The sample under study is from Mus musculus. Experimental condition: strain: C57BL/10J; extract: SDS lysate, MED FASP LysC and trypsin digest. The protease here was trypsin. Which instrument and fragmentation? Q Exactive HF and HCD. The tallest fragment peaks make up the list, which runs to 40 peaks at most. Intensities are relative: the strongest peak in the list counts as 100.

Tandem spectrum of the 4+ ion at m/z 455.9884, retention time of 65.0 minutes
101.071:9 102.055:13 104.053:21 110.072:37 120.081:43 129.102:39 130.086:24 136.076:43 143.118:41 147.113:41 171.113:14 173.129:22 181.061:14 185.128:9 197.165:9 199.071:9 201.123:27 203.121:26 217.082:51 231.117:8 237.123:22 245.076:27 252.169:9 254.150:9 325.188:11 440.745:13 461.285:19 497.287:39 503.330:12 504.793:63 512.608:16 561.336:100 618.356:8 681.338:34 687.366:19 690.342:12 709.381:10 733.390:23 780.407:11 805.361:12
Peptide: AVDPMRAAYLDDLRSK
Probability: 0.90
Modified residues: none | Calculated mass: 1819.9251 Da | Precursor error: -0.3 ppm | Matched intensity: 31% | Backbone bonds with an ion: 6 of 15 | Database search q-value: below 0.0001 | Species: Mus musculus | Precursor neutral mass: 1819.924 Da | Order not shown by the fragments: A1-V2, P4-L10, L13-S15
Ions assigned: y1 at 147.113, y4 at 503.330, y4 2+ at 252.169, y5 at 618.356, y6 at 733.390, y13 3+ at 512.608, b2 at 171.113, y1-H2O at 129.102, y1-NH3 at 130.086, a2 at 143.118, internal PMRAAY at 690.342, immonium M at 104.053, immonium Y at 136.076